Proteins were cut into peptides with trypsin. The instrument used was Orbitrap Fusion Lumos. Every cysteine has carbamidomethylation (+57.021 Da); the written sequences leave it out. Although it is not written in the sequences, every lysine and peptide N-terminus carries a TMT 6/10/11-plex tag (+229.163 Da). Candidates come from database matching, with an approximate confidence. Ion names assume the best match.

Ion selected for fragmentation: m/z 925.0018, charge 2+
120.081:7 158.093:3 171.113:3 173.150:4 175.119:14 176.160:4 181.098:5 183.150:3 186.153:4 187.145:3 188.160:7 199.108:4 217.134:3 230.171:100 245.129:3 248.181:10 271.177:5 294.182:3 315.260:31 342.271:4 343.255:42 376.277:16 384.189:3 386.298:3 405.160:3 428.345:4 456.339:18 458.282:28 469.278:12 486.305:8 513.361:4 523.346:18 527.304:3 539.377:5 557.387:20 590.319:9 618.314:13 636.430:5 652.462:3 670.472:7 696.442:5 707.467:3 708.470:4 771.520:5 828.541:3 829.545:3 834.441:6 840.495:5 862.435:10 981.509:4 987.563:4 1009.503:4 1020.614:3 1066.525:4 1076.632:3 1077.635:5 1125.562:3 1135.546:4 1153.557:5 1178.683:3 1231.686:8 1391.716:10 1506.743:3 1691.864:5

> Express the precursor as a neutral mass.
1847.989 Da = 2 × (m/z − 1.00728).

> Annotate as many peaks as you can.
175.119	y1
486.305	y4
696.442	y6
840.495	y8
987.563	y9
1231.686	y11
1391.716	y12
1506.743	y13
343.255	b1
458.282	b2
618.314	b3
862.435	b5
1009.503	b6
1066.525	b7
1153.557	b8
158.093	y1-NH3
271.177	y2-NH3
469.278	y4-NH3
1135.546	b8-H2O
315.260	a1
590.319	a3
834.441	a5
981.509	a6
1125.562	a8
171.113	PT-CO internal
181.098	PT-H2O internal
199.108	PT internal
217.134	PF-CO internal
245.129	PF internal
405.160	CPF internal
120.081	Imm-F
230.171	intact tag

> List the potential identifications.
LDCPFFGSPIPTLR
Confidence in the match: almost certain
Alternatives: nothing close
Looks chimeric with: IITLTGPTNAIFK (2+), giving y1 376.277, b2 456.339, y2 523.346, b3 557.387, y3 636.430, b4 670.472, y4 707.467, b5 771.520, b6 828.541, y8 1076.632